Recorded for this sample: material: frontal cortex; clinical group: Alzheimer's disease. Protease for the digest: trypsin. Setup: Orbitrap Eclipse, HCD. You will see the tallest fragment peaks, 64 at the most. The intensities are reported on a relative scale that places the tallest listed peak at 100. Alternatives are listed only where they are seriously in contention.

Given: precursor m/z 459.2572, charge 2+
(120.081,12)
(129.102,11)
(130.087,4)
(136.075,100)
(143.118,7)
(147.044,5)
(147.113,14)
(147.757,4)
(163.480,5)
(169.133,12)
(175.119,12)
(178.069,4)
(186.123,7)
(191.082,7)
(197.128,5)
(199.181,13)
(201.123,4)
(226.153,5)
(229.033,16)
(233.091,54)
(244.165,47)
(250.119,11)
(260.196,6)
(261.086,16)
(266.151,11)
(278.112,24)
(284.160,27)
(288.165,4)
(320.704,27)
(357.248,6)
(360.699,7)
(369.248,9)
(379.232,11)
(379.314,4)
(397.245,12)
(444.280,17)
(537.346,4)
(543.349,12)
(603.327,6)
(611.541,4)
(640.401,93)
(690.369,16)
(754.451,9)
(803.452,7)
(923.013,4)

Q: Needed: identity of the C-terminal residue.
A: Lysine, written K.

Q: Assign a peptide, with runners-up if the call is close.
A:
* YNPVSLPK | confident, 99%

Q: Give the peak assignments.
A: [(129.102, "y1-H2O"), (130.087, "y1-NH3"), (136.075, "immonium Y"), (147.113, "y1"), (169.133, "int. PV-CO"), (197.128, "int. PV"), (201.123, "int. SL"), (226.153, "y2-H2O"), (244.165, "y2"), (250.119, "a2"), (261.086, "b2-NH3"), (266.151, "int. PVS-H2O"), (278.112, "b2"), (284.160, "int. PVS"), (320.704, "y6^2+"), (357.248, "y3"), (397.245, "int. PVSL"), (444.280, "y4"), (543.349, "y5"), (640.401, "y6"), (754.451, "y7")]